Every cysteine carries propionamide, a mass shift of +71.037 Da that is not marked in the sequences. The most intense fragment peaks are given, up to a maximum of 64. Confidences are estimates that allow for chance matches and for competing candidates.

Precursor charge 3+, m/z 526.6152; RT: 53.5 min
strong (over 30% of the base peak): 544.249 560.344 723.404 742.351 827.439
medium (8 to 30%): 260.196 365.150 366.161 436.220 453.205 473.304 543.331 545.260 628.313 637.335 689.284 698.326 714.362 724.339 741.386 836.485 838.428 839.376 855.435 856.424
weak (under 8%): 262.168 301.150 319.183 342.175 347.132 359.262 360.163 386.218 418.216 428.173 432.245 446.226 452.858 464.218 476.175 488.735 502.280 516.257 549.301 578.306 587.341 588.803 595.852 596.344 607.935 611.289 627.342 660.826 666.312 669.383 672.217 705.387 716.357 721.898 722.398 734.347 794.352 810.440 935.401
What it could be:
- (pyro)-EEFRPTIYSNVIK | 0.70
Peak assignments: 260.196 [y2] | 359.262 [y3] | 473.304 [y4] | 560.344 [y5] | 723.404 [y6] | 836.485 [y7] | 595.852 [y10^2] | 669.383 [y11^2] | 544.249 [b4] | 742.351 [b6] | 855.435 [b7] | 716.357 [b12^2] | 705.387 [y6-H2O] | 587.341 [y10-NH3^2] | 724.339 [b6-H2O] | 516.257 [a4] | 827.439 [a7] | 301.150 [internal SNV] | 502.280 [internal FRPT]

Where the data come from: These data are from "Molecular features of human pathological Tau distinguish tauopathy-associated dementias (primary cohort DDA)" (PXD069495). Biological source: Homo sapiens. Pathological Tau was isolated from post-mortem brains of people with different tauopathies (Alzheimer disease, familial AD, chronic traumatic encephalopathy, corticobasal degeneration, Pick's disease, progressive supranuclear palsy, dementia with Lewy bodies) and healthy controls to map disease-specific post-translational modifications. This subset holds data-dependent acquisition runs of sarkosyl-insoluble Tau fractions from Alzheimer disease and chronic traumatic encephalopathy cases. Experimental condition: material: cerebral cortex; clinical group: chronic traumatic encephalopathy; extract: sarkosyl-insoluble fraction. The protein sample was treated with trypsin for digestion. Run on timsTOF Pro.